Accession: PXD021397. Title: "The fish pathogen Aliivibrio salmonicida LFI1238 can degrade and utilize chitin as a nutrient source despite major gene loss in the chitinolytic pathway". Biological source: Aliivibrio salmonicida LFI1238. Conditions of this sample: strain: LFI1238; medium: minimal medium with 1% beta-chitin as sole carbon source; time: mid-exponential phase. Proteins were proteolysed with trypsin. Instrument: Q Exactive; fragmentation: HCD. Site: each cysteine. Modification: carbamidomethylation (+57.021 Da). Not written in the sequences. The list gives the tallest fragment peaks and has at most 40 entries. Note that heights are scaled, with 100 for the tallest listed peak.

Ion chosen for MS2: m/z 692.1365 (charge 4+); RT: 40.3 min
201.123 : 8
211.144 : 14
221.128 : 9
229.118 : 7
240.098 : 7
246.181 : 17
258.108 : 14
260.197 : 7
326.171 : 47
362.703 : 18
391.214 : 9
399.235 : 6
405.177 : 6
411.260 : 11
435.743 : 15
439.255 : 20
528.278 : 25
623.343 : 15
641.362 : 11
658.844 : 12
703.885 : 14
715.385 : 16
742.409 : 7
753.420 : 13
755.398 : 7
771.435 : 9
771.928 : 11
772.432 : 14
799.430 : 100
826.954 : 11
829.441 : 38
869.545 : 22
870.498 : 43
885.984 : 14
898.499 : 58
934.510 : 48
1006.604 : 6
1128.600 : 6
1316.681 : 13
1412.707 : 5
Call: RIEELTGVPIDIISTGPDRNETIVK
Estimated confidence: 0.90
Elemental formula: C120H205N33O41
Monoisotopic mass: 2764.4971 Da
Explained intensity: 80%
Organism: Aliivibrio salmonicida
Observed mass: 2764.517 Da
Order taken from the database: R1-E3, S14-T15, G16-I23, V24-K25
Fragment annotation: [(246.181, "y_2"), (1128.600, "y_10"), (1316.681, "y_12"), (658.844, "y_12++"), (715.385, "y_13++"), (771.928, "y_14++"), (829.441, "y_15++"), (885.984, "y_16++"), (934.510, "y_17++"), (623.343, "y_17+++"), (399.235, "b_3"), (528.278, "b_4"), (641.362, "b_5"), (742.409, "b_6"), (799.430, "b_7"), (898.499, "b_8"), (362.703, "b_6-H2O++"), (391.214, "b_7-H2O++"), (771.435, "a_7"), (870.498, "a_8"), (201.123, "internal-IS"), (211.144, "internal-PI"), (229.118, "internal-ID"), (326.171, "internal-PID"), (439.255, "internal-PIDI"), (772.432, "y_14++ isotope")]